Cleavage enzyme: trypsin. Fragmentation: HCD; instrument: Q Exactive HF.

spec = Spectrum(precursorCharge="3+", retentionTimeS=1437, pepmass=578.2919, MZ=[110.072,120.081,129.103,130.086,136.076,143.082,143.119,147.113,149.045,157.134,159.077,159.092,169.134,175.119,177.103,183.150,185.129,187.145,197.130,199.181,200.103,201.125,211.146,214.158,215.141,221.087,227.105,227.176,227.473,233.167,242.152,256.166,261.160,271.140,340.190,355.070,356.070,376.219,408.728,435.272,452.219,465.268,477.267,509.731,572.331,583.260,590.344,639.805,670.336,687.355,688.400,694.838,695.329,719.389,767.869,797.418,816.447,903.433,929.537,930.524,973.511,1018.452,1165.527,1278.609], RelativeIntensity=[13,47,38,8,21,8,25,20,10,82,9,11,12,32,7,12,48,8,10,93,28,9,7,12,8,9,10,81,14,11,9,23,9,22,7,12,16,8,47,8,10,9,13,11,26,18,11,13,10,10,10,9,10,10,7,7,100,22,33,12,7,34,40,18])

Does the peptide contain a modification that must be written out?
No.

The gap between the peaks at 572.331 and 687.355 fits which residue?
A gap of 115.024 fits aspartate (D), residue mass 115.027.

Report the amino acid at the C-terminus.
R = arginine.

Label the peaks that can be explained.
175.119 -> y1, 435.272 -> y3, 572.331 -> y4, 687.355 -> y5, 903.433 -> y7, 452.219 -> y7^2, 1018.452 -> y8, 509.731 -> y8^2, 1165.527 -> y9, 583.260 -> y9^2, 1278.609 -> y10, 639.805 -> y10^2, 185.129 -> b2, 256.166 -> b3, 670.336 -> y5-NH3, 694.838 -> y11-H2O^2, 695.329 -> y11-NH3^2, 157.134 -> a2, 271.140 -> AAQ internal, 110.072 -> Imm-H, 120.081 -> Imm-F

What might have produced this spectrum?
{"ALAAQLFDSEDHFIR": "99%"}

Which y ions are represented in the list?
y1, y3, y4, y5, y7, y8, y9 and y10.

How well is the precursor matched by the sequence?
Expected m/z 578.2933; deviation -2.4 ppm.

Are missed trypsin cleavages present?
None were missed.

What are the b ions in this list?
b2 and b3.